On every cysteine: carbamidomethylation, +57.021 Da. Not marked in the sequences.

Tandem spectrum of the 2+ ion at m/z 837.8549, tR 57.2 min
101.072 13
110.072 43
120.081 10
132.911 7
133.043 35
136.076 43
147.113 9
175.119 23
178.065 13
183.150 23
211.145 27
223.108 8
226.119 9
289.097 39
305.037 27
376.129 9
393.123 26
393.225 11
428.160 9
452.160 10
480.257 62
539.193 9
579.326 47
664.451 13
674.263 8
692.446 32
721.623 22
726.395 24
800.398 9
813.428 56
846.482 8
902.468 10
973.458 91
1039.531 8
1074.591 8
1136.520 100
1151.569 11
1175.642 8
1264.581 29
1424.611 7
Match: YSCQYCSFVSAFR [probable, 90%]
Modified residues: only the fixed ones
Molecular formula: C74H103N19O22S2
Bonds covered: 10 of 12
Organism: Homo sapiens
Observed mass: 1673.695 Da
Ion assignments:
101.072 → immonium Q
120.081 → immonium F
133.043 → immonium C(cam)
136.076 → immonium Y
175.119 → y1
223.108 → a2
289.097 → int. CQ
376.129 → int. SCQ
393.123 → b3-H2O
393.225 → y3
452.160 → int. CQY
480.257 → y4
539.193 → b4
579.326 → y5
726.395 → y6
813.428 → y7
973.458 → y8
1136.520 → y9
1264.581 → y10
1424.611 → y11

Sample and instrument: organism=Homo sapiens. Recorded for this sample: strain: U2OS; material: cells; method: Q Exactive HF; fraction: F3. The peptides come from proteins digested with trypsin. Fragmentation: HCD.